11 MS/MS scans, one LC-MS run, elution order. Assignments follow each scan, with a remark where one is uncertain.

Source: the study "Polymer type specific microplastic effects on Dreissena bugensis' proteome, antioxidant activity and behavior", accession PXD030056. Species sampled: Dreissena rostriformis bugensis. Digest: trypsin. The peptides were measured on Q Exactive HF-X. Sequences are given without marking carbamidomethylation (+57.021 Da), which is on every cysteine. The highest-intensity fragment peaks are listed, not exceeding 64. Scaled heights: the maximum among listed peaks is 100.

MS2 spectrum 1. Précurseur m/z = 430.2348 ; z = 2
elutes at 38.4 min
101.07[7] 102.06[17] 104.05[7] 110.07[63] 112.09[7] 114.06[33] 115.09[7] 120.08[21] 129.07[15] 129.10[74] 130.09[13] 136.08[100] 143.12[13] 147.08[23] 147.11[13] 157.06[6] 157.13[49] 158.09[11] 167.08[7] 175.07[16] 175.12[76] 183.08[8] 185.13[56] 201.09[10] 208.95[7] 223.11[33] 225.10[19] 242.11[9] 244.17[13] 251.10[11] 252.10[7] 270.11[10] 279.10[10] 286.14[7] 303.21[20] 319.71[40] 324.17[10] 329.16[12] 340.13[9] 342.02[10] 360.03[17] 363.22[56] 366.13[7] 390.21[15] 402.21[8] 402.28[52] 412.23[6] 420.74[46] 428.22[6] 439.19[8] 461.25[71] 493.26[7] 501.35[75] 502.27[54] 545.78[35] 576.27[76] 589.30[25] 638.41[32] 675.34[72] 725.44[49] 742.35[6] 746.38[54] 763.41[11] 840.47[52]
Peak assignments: immonium Q 101.07, immonium R-17 112.09, a2 157.13, y1-17 158.09, y1 175.12, b2 185.13, y3 390.21, y4 461.25, y5 576.27, y6 675.34
Shortlist:
  AIVDASQR, very likely
PTMs: none
Formula: C35H62N12O13
Explained intensity: 25%
Order not shown by the fragments: A1-I2, S6-Q7

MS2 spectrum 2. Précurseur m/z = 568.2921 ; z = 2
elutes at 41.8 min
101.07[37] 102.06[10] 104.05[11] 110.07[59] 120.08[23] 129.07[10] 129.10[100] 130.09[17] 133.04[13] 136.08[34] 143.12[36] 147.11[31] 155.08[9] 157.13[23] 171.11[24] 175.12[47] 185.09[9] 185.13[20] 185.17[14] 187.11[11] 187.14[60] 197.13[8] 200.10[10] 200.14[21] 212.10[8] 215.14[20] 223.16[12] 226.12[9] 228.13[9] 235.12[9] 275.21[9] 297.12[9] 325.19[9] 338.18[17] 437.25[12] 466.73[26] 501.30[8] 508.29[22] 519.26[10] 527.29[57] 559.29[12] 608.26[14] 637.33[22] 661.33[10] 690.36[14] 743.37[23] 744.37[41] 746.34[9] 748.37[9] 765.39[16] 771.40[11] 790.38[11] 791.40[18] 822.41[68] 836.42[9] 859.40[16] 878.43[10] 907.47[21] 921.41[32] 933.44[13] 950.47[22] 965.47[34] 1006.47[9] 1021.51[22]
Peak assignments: none
Shortlist: unassigned

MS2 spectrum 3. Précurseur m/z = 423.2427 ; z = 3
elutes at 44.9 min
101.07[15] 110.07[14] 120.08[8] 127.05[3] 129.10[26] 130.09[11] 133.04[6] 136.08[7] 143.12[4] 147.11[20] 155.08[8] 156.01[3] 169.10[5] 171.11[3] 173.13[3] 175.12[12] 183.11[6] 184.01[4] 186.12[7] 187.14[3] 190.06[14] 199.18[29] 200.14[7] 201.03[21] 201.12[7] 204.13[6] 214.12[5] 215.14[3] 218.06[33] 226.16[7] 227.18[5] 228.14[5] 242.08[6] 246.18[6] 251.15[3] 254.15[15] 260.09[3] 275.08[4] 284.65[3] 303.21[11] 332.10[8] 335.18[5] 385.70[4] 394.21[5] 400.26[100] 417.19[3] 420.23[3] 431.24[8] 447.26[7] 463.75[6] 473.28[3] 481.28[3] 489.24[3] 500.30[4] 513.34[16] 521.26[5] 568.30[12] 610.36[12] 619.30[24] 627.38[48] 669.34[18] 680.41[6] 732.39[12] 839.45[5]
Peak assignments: none
Shortlist: no confident match

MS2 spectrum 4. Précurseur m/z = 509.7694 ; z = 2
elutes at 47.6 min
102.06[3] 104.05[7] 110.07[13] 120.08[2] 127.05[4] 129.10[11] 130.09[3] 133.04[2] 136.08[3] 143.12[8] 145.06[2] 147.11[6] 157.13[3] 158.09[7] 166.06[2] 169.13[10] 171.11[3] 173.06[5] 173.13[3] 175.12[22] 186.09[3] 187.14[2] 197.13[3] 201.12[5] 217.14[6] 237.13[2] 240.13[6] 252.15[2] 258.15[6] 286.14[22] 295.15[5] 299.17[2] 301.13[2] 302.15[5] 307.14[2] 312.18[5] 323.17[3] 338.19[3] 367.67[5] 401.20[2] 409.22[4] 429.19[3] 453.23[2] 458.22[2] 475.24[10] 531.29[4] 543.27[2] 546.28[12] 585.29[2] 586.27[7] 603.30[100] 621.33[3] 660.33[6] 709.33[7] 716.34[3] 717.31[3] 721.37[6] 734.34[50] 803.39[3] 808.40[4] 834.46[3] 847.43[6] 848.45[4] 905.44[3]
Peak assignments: none
Shortlist: unidentified

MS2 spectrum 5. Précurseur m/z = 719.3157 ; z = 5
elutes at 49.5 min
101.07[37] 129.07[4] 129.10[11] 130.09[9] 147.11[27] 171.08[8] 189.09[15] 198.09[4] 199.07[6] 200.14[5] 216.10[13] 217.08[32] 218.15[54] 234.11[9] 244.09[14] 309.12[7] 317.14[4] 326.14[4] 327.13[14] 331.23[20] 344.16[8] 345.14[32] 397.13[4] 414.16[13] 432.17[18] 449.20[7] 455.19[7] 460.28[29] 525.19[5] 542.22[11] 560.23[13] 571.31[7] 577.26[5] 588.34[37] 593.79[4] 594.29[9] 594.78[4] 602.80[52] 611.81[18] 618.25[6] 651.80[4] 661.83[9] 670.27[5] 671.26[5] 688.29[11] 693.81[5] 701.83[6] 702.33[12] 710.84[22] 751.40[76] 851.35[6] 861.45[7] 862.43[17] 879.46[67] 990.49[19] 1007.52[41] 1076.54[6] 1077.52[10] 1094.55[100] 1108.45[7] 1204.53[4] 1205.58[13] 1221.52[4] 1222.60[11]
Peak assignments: none
Shortlist: not identified

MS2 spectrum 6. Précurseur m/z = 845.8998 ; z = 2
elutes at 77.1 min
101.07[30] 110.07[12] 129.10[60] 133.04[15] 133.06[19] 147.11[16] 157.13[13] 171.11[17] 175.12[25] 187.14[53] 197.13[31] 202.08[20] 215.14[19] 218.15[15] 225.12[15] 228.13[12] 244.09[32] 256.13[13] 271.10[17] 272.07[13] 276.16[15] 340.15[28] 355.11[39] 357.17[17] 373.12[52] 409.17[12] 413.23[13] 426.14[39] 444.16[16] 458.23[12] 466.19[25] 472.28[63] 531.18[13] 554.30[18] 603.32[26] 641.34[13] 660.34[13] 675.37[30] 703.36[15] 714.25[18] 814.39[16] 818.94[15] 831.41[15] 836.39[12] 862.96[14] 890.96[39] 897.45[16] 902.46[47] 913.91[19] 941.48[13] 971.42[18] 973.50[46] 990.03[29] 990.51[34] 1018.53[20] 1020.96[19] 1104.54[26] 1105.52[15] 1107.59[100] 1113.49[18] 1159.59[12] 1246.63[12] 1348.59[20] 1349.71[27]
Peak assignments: immonium Q 101.07, y1-18 129.10, y1 147.11, b2 202.08, y4 472.28, y5 603.32, y11 1159.59, y12 1246.63
Shortlist:
  NSDQSGSAELVMPVEK, likely

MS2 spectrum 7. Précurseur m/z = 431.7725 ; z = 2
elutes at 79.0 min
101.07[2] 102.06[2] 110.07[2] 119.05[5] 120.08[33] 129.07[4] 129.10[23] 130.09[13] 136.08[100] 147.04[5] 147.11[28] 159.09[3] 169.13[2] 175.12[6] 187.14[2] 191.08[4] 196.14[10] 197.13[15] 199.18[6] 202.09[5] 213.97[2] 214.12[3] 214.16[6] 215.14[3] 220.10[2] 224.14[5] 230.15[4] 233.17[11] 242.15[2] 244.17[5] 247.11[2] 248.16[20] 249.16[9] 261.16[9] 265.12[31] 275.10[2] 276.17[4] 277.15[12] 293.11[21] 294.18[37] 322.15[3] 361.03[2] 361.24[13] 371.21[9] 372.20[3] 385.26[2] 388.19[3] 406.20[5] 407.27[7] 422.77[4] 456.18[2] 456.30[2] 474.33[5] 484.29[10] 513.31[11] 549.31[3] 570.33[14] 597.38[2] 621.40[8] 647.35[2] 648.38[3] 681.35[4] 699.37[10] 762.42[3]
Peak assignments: a1 101.07, immonium F 120.08, y1-18 129.10, y1-17 130.09, y1 147.11, a2 214.16, b2-18 224.14, y2-18 230.15, b2 242.15, y2 248.16, y3 361.24, b3-18 371.21, parent-18^2 422.77, y4 474.33, b4-18 484.29, b5-18 597.38, y5 621.40
Shortlist:
  QIFIITK, very likely
PTMs: none
Formula: C42H71N9O10
Explained intensity: 32%
Order not shown by the fragments: Q1-I2

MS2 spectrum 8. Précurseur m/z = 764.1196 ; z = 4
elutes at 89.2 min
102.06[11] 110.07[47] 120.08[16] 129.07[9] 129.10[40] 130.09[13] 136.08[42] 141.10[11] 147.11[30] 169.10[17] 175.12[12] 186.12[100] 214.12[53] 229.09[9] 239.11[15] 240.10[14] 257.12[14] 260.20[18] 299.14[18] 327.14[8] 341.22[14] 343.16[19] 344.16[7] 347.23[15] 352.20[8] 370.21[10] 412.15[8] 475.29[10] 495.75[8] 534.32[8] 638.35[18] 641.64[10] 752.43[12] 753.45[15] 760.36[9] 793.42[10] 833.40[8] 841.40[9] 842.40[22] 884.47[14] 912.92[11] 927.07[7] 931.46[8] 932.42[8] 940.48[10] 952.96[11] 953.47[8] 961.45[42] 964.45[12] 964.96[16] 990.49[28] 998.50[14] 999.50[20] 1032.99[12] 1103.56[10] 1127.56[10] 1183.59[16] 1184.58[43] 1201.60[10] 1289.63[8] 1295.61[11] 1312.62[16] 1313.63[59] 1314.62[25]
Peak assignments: none
Shortlist: no reliable match

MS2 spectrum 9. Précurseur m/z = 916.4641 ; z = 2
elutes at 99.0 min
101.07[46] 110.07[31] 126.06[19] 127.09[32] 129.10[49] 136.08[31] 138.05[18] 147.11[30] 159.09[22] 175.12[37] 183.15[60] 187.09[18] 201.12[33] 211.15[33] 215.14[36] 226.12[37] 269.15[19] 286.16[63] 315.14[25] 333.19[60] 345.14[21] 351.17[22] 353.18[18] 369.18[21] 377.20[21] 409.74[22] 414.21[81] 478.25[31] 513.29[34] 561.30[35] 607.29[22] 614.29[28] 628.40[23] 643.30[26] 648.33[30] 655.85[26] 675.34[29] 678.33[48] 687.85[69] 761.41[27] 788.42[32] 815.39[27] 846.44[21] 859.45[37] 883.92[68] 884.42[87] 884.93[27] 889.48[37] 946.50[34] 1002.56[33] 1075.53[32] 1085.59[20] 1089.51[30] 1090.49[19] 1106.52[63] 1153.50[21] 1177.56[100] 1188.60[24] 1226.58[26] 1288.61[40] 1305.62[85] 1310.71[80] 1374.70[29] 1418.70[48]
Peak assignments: immonium Q 101.07, immonium W 159.09, y1 175.12, b2 286.16, TNE internal 345.14, b3 414.21, y6 675.34, y7 788.42, y9 946.50, y10 1106.52, y11 1177.56, y12 1305.62, y13 1418.70
Shortlist:
  VWQIQACSALTNEGVR, near certain
PTMs: only the fixed ones
Formula: C78H126N24O25S
Explained intensity: 28%
Order not shown by the fragments: V1-W2, S8-A9, T11-V15

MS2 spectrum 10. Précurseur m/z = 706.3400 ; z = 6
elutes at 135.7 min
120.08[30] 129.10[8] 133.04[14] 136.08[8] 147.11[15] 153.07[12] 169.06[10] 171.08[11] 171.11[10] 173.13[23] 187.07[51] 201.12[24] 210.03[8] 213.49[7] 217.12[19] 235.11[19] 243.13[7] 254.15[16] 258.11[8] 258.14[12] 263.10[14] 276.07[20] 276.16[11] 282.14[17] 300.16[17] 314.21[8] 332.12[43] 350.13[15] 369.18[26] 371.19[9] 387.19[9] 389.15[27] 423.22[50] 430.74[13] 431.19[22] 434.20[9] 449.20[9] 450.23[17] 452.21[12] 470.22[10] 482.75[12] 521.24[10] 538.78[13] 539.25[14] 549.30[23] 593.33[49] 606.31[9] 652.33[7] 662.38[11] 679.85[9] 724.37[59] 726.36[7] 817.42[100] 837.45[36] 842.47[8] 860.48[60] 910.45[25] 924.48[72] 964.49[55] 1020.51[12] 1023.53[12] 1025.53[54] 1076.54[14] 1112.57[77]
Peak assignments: none
Shortlist: none found

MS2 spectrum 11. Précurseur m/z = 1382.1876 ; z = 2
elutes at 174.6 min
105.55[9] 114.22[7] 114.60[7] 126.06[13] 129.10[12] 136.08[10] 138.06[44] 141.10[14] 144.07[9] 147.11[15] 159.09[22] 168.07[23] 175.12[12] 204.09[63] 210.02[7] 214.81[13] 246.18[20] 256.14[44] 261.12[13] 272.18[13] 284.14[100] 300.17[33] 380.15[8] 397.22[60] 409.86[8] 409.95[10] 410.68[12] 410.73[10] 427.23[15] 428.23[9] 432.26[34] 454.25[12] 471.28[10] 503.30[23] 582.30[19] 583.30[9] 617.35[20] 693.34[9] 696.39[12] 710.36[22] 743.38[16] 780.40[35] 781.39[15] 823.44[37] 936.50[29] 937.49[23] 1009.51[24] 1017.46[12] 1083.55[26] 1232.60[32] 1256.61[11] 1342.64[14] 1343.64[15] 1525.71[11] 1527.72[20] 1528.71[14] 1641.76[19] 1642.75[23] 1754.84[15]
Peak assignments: y1-18 129.10, immonium Y 136.08, y1 147.11, immonium W 159.09, y2 246.18, a2 272.18, b2 300.17, b3 397.22, IGQQ internal 427.23, y3 432.26, PWIG internal 454.25, PWIGQ internal 582.30, b4 583.30, b5 696.39, PWIGQQ internal 710.36, b8 1009.51, y22^2 1232.60, y12 1343.64, y14 1527.72, y15 1641.76, y15 13C 1642.75
Shortlist:
  LWPWIGQQINAIGGSFGVYDEWVK, very likely
PTMs: none
Formula: C133H187N31O34
Explained intensity: 37%
Order not shown by the fragments: L1-W2, G6-Q8, A11-I12, G13-E21